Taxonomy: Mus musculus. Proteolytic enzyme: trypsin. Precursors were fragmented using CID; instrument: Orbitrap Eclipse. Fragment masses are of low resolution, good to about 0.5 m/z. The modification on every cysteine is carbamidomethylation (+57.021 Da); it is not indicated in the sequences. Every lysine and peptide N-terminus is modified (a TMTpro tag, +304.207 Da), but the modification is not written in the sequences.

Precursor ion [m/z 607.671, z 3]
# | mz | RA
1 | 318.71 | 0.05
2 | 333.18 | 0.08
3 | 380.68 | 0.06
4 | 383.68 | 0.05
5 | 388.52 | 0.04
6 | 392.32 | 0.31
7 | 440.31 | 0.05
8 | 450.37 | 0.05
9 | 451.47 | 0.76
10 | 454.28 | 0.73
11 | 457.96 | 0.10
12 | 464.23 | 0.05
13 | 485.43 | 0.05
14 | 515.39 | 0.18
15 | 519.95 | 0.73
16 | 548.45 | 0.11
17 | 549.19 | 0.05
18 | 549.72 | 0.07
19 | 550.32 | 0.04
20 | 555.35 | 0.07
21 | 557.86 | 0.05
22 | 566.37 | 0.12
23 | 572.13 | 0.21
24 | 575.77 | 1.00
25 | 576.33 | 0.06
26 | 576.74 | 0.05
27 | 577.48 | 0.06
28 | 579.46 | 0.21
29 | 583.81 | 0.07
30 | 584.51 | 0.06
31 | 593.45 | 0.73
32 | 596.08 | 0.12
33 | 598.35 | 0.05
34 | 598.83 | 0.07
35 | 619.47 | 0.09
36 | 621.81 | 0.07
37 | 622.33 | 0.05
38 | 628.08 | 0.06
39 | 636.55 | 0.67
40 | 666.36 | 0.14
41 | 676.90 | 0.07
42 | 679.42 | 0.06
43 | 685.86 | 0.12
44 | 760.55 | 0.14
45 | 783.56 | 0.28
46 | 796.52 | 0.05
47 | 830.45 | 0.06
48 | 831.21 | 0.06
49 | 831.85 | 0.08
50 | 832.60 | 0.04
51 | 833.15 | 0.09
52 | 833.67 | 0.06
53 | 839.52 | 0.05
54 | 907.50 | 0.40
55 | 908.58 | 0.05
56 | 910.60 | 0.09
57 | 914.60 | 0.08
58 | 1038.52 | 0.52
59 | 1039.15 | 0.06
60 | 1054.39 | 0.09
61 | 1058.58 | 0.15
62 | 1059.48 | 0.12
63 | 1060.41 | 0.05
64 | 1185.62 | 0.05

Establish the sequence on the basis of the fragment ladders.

The neutral mass calculated from the precursor m/z 607.671 and charge 3+ is 1819.991 Da.

Stepping through the y ions from the C-terminus, beginning from water plus a proton (19.018):
y1 451.47: +432.45 = K(+304.21)
y2 579.46: +127.99 = Q
y3 636.55: +57.09 = G
y4 783.56: +147.01 = F
y5 914.60: +131.04 = M
Between the last y ion and the whole peptide (MH+): 906.40 = an open gap

b series, N-terminal end first, starting from the mass of a proton (1.007):
b ion 760.55: +759.54 = an open gap
b ion 907.50: +146.95 = F
b ion 1038.52: +131.02 = M
b ion 1185.62: +147.10 = F
End of the b ladder to MH+ - H2O: 617.37 = an open gap

Together the steps give [759.54]FMFGQK, with each open stretch written as its mass.

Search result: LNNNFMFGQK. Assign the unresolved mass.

The gap of 759.54 is [+304.2071]-LNNN, calculated 759.420.
Calculated mass 1819.990 Da; observed 1819.991 Da.

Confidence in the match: 99%
Assigned peaks:
mz,ion
451.47,y1
519.95,b6^2
454.28,b5^2
593.45,b7^2
636.55,y3
1038.52,b6
907.50,b5
392.32,y4^2
783.56,y4
579.46,y2
515.39,b2-NH3
760.55,b4
685.86,b9^2
457.96,y5^2
619.47,y3-NH3
914.60,y5
908.58,b5 M+1
1185.62,b7